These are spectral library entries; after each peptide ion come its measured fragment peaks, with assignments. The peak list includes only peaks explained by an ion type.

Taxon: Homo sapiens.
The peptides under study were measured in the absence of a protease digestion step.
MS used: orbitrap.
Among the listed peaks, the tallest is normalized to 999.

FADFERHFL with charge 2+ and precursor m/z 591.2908
110.0714	153	immonium H
120.0808	999	immonium F
132.1019	29	y1
191.1180	149	a2
219.1129	61	b2
277.1195	25	int(FE)
279.1705	25	y2
285.1348	20	int(HF)
334.1404	31	b3
416.2292	34	y3
433.2195	25	int(FER)
548.2460	26	int(DFER)
572.3304	46	y4
701.3715	46	y5
766.3515	68	b6
848.4412	166	y6
875.4166	126	a7
903.4109	81	b7
963.4679	188	y7
1034.5061	150	y8
Confidence: very high, 99%

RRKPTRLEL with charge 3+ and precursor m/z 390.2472
112.0869	23	immonium R-17
132.1019	67	y1
148.5950	15	b2-17^2
212.6425	22	b3-17^2
243.1344	31	y2-18
296.1833	22	b2-17
313.2101	59	b2
364.7177	15	y6^2
441.3043	81	b3
631.3769	55	y5
728.4296	118	y6
795.5052	73	b6
856.5269	35	y7
891.5604	83	b7-17
1020.6058	177	b8-17
1168.7251	999	parent
Confidence: very high, 99%